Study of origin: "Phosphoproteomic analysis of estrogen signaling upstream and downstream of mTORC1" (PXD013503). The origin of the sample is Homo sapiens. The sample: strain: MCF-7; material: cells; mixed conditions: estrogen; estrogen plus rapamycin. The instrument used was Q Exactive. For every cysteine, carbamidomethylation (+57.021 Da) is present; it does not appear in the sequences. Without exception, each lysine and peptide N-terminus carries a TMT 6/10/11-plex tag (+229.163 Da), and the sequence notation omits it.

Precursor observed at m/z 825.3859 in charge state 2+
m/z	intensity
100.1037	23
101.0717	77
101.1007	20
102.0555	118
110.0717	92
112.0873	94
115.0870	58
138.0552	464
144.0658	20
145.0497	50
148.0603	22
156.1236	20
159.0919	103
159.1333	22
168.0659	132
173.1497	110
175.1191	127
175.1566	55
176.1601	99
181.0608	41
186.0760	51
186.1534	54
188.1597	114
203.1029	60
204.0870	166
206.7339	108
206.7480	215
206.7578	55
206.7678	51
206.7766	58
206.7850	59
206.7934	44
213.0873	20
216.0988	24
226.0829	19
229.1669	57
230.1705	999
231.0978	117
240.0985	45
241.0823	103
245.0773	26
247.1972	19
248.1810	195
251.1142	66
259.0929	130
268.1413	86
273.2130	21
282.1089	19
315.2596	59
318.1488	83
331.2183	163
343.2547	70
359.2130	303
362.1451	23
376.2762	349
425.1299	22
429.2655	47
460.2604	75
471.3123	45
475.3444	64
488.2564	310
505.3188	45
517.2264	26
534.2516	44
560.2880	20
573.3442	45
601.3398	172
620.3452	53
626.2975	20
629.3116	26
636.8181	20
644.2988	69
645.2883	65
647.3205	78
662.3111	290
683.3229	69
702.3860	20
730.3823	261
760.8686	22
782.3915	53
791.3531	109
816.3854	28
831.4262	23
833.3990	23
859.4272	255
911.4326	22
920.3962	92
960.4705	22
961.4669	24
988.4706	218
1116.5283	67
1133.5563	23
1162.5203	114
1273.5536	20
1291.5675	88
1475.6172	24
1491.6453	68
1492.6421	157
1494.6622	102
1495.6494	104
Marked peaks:
| m/z | ion |
|---|---|
| 148.06 | y1 +E |
| 534.25 | y4 +RTE |
| 662.31 | y5 +Q |
| 791.35 | y6 +E |
| 920.40 | y7 +E |
| 1162.52 | y9 +LE |
| 1291.57 | y10 +E |
| 359.21 | b1 +E |
| 488.26 | b2 +E |
| 601.34 | b3 +L |
| 730.38 | b4 +E |
| 859.43 | b5 +E |
| 988.47 | b6 +E |
| 1116.53 | b7 +Q |
| 636.82 | b8++ +R |
| 259.09 | y2-H2O |
| 517.23 | y4-NH3 |
| 644.30 | y5-H2O |
| 645.29 | y5-NH3 |
| 1273.55 | y10-H2O |
| 331.22 | a1 |
| 460.26 | a2 |
| 573.34 | a3 |
| 702.39 | a4 |
| 831.43 | a5 |
| 960.47 | a6 |
| 816.39 | p-H2O++ |
| 101.07 | immonium Q |
| 102.06 | immonium E |
| 112.09 | immonium R-NH3 |
| 230.17 | intact tag |
| 961.47 | a6 iso1 |
Matches: {"EELEEEQRTEE": 0.99}
PTMs: only the fixed ones; Elemental formula: C64[13C]4H109N16[15N]O30; Mass error: -3.5 ppm; Bonds covered: 9 of 10; Neutral mass: 1648.757 Da; Residues the ladder does not order: T9-E10